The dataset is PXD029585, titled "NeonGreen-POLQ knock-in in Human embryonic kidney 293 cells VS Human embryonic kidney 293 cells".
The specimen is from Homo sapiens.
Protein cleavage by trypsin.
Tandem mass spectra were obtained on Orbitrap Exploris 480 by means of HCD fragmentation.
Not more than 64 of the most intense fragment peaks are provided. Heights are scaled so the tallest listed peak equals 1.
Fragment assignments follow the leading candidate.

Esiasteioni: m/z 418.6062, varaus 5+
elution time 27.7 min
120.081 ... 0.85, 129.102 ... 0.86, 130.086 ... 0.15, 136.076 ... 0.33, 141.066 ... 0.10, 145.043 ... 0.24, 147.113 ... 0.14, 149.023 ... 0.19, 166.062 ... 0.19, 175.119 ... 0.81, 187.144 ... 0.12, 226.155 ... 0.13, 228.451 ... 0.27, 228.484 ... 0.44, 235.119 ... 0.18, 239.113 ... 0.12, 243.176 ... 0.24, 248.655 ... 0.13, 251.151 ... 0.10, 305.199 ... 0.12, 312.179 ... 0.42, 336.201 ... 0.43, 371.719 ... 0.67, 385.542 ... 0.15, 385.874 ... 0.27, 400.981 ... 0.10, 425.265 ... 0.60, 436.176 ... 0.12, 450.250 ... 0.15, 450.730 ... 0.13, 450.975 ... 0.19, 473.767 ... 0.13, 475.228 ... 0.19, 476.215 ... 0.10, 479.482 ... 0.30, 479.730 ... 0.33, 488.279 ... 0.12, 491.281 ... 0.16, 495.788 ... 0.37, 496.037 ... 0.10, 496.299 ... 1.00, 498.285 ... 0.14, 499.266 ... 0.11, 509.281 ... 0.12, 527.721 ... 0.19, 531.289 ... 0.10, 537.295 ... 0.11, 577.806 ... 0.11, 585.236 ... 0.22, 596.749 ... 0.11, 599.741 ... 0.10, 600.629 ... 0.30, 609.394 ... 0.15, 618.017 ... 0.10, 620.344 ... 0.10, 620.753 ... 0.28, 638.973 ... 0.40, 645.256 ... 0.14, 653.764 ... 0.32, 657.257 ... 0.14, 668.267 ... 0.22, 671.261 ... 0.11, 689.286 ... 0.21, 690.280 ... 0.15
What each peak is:
immonium F: 120.08
immonium Y: 136.08
y1: 175.12
b2: 239.11
y6²⁺: 336.20
y7²⁺: 371.72
y9²⁺: 473.77
y4-NH3: 498.29
b17³⁺: 638.97
Putative peptide: THHEMKEYSGFAGVSRPR - highly likely, 90%
PTMs: none | Calculated mass: 2087.9959 Da | Bond coverage: 5 of 17 | Protein match: Bcl-2-associated transcription factor 1 (BCLAF1, Q9NYF8) | Position in protein: 779-796